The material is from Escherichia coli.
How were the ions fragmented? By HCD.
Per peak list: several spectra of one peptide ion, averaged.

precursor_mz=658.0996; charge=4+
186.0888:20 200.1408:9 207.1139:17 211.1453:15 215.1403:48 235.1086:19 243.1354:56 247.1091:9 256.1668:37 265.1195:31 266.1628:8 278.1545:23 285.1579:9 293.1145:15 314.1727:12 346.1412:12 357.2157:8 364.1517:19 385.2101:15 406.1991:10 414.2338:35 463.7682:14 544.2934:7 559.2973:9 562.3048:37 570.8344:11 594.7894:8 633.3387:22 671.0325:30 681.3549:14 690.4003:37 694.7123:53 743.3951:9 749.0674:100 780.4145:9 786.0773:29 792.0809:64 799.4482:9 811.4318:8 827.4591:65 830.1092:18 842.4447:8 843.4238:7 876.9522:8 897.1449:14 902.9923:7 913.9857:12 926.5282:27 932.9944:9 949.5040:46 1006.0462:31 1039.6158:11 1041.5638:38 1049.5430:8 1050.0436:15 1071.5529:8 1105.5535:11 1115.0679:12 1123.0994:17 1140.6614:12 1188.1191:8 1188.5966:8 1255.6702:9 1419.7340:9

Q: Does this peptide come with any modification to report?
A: No.

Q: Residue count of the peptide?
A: Length: 24 residues.

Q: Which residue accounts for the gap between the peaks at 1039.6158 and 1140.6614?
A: The gap is 101.0456, which matches threonine (T), residue mass 101.0477.

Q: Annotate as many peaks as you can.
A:
m/z 278.1545: y2 +MK
m/z 562.3048: y5 +GNI
m/z 690.4003: y6 +K
m/z 827.4591: y7 +H
m/z 414.2338: y7++
m/z 926.5282: y8 +V
m/z 463.7682: y8++
m/z 1039.6158: y9 +L
m/z 1140.6614: y10 +T
m/z 570.8344: y10++
m/z 799.4482: y14++
m/z 913.9857: y16++ +ND
m/z 949.5040: y17++ +A
m/z 633.3387: y17+++
m/z 1006.0462: y18++ +I
m/z 671.0325: y18+++
m/z 1041.5638: y19++ +A
m/z 694.7123: y19+++
m/z 1123.0994: y20++ +Y
m/z 749.0674: y20+++
m/z 792.0809: y21+++ +E
m/z 256.1668: b3 +AAI
m/z 385.2101: b4 +E
m/z 1188.5966: b11
m/z 357.2157: a4
m/z 186.0888: AN internal
m/z 207.1139: YA-CO internal
m/z 215.1403: TL internal
m/z 235.1086: YA internal
m/z 243.1354: IE internal
m/z 265.1195: EY-CO internal
m/z 266.1628: HK internal
m/z 285.1579: GNI internal
m/z 293.1145: EY internal
m/z 314.1727: AIE internal
m/z 346.1412: EYA-H2O internal
m/z 364.1517: EYA internal
m/z 406.1991: IEY internal

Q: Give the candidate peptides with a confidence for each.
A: AAIEYAIANDRDSVTLVHKGNIMK (very high)

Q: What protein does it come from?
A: Isocitrate dehydrogenase [NADP] (icd, P08200), residues 212 to 235.

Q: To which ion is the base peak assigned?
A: m/z 749.0674 is assigned as y20+++, that is, the last 20 residues (YAIANDRDSVTLVHKGNIMK), charge 3+.